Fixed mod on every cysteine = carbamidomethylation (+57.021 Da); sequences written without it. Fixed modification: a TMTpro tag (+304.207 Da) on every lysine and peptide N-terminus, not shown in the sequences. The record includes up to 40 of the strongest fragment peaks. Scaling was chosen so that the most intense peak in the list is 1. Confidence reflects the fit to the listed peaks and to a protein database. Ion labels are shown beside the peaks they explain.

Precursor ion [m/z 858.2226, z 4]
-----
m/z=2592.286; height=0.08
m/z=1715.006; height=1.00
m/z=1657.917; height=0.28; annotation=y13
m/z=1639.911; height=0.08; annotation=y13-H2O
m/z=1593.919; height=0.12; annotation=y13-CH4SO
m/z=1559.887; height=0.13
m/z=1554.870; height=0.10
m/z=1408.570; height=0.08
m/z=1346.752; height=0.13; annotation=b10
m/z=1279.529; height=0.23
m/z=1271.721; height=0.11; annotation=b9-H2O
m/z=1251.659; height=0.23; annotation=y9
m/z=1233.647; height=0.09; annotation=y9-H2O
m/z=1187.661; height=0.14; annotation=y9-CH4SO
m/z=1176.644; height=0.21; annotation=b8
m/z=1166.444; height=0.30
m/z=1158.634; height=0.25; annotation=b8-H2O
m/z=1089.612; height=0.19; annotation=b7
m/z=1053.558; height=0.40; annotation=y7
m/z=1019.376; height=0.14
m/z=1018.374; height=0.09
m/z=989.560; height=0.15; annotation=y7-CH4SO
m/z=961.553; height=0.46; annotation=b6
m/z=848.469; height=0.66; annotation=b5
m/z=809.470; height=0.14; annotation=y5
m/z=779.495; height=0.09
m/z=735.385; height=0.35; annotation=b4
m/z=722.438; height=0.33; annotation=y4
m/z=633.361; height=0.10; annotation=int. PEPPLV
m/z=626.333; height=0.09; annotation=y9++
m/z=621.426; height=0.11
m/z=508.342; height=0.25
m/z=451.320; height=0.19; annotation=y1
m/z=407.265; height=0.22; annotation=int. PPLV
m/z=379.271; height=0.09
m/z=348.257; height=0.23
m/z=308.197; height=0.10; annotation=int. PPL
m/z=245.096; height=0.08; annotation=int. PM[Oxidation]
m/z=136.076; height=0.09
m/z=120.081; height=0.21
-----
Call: ETEALLQSIGISPEPPLVPTPM[Oxidation]SPSSK (prob. 90%)
Molecular formula: C140[13C]14H255N31[15N]4O49S
Theoretical neutral mass: 3428.8610 Da
Error: +0.1 ppm
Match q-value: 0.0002
Stretches of unproven order: E1-A4, I9-G10, I11-E14, P15-V18, P19-T20, P21-M22, P24-S26

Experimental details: Biological source: Rattus norvegicus. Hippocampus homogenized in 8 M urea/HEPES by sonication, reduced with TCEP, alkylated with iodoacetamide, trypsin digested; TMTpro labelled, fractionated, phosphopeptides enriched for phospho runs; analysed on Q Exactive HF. Recorded for this sample: material: hippocampus; time: young adult (8 weeks old at start); tmt mix: ethanol gavage and water gavage rats; fraction: 6. Proteolytic enzyme: trypsin. Spectrometer: Q Exactive HF.